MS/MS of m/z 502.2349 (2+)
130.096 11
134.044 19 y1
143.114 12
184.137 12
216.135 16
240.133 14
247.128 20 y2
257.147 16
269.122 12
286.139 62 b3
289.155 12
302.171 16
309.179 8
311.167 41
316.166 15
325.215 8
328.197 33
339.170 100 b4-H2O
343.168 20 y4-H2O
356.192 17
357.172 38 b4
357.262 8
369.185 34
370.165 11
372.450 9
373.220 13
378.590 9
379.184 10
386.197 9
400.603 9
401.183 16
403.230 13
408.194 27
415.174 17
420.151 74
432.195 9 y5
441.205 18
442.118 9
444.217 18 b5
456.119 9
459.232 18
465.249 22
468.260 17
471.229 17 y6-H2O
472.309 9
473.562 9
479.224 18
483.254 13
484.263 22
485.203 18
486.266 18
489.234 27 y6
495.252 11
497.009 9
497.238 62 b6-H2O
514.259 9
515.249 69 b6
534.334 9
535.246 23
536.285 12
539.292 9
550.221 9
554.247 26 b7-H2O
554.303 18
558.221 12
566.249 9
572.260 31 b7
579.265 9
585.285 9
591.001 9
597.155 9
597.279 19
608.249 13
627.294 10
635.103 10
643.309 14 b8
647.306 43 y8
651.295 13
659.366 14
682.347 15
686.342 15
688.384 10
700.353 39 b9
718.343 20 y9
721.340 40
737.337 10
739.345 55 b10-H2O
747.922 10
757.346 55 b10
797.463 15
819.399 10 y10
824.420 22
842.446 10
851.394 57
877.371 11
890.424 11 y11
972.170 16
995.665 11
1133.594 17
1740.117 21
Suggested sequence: (ac)-AATASAGAGGID
Posterior probability: 0.99
Modified residues: acetylation on the N-terminus; Calculated monoisotopic mass: 1002.4618 Da; Error: -6.5 ppm; Matched intensity: 38%; Backbone bonds with an ion: 11 of 11; Taxon: Homo sapiens; Neutral mass: 1002.455 Da

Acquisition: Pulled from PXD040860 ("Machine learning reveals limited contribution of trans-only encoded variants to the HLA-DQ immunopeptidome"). Sample species: Homo sapiens. Digestion protocol: none (no protease). Spectra from TripleTOF 5600.